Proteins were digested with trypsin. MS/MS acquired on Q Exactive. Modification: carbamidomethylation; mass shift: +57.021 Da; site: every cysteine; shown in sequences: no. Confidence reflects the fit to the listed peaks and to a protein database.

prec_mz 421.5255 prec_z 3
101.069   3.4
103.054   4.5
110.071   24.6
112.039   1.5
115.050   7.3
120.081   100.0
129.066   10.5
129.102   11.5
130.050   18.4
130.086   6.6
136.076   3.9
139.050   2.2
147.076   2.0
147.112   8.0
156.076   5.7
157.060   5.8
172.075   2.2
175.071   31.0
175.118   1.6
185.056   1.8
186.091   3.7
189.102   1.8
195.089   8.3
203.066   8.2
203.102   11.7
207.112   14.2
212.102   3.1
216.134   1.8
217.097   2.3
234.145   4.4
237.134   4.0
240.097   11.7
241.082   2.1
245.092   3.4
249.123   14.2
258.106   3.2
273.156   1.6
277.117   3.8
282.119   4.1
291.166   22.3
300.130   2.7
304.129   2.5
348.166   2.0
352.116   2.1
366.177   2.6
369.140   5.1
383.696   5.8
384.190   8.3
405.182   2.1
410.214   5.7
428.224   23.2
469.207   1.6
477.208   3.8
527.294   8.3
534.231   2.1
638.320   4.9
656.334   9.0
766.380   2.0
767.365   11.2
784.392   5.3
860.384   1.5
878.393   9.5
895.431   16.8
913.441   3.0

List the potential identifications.
DSFEQEVHGSK (prob. 0.99)

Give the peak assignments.
101.07 -> immonium Q, 110.07 -> immonium H, 120.08 -> immonium F, 129.10 -> y1-H2O, 130.09 -> y1-NH3, 147.11 -> y1, 175.07 -> a2, 185.06 -> b2-H2O, 195.09 -> HG internal, 203.07 -> b2, 216.13 -> y2-H2O, 234.15 -> y2, 237.13 -> VH internal, 240.10 -> EQ-H2O internal, 249.12 -> FE-CO internal, 258.11 -> EQ internal, 273.16 -> y3-H2O, 277.12 -> FE internal, 282.12 -> HGS internal, 291.17 -> y3, 348.17 -> EVH-H2O internal, 366.18 -> EVH internal, 383.70 -> y7-H2O(2+), 384.19 -> y7-NH3(2+), 410.21 -> y4-H2O, 428.22 -> y4, 527.29 -> y5, 638.32 -> y6-H2O, 656.33 -> y6, 766.38 -> y7-H2O, 767.37 -> y7-NH3, 784.39 -> y7, 895.43 -> y8-H2O, 913.44 -> y8

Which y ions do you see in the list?
y1, y2, y3, y4, y5, y6, y7 and y8.

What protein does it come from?
Thioredoxin (HMPREF9195_02120, A0AA87TEA1, Treponema medium), residues 7 to 17.